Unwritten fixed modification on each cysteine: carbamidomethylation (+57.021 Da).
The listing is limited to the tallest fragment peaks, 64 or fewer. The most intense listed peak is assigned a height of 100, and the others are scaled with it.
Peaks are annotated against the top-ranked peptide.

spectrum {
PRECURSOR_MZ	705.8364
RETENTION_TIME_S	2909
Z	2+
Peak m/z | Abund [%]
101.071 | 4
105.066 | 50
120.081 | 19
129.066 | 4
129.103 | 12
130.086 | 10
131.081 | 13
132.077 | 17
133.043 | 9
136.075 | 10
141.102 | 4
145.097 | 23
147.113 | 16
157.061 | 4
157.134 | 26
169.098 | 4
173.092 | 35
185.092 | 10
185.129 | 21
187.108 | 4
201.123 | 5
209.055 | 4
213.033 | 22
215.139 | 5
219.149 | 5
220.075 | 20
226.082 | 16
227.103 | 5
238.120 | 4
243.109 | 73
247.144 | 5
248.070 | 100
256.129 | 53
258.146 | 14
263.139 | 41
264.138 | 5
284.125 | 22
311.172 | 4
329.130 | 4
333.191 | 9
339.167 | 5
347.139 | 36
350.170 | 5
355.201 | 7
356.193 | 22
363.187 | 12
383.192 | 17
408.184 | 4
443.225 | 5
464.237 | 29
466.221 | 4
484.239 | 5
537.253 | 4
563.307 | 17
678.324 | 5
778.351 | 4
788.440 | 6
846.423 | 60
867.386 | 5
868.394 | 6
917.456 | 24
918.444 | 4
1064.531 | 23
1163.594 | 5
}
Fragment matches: 147.113 is y1, 363.187 is y3, 464.237 is y4, 563.307 is y5, 678.324 is y6, 846.423 is y8, 917.456 is y9, 1064.531 is y10, 1163.594 is y11, 248.070 is b2, 347.139 is b3, 129.103 is y1-H2O, 130.086 is y1-NH3, 258.146 is y2-H2O, 329.130 is b3-H2O, 220.075 is a2, 284.125 is internal PAD, 383.192 is internal PADV, 484.239 is internal PADVT, 120.081 is immonium F, 133.043 is immonium C(cam)
Best hit: SCVFAPADVTSEK (firm)
Mods: only the fixed ones | Molecular formula: C60H95N15O22S | Theoretical neutral mass: 1409.6497 Da | Explained intensity: 45% | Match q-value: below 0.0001 | Protein: Ketoreductase domain-containing protein (HSD17B10, A0ABI7W894) | Protein positions: 57-69 | Organism: Felis catus | Measured neutral mass: 1409.658 Da | Order taken from the database: S1-C2, P6-A7, S11-E12

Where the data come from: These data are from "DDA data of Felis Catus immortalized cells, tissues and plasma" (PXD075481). The sample was obtained from Felis catus. Experimental condition: material: brain tissue; health: healthy. The proteins underwent trypsin digestion. Acquisition: HCD on Q Exactive HF.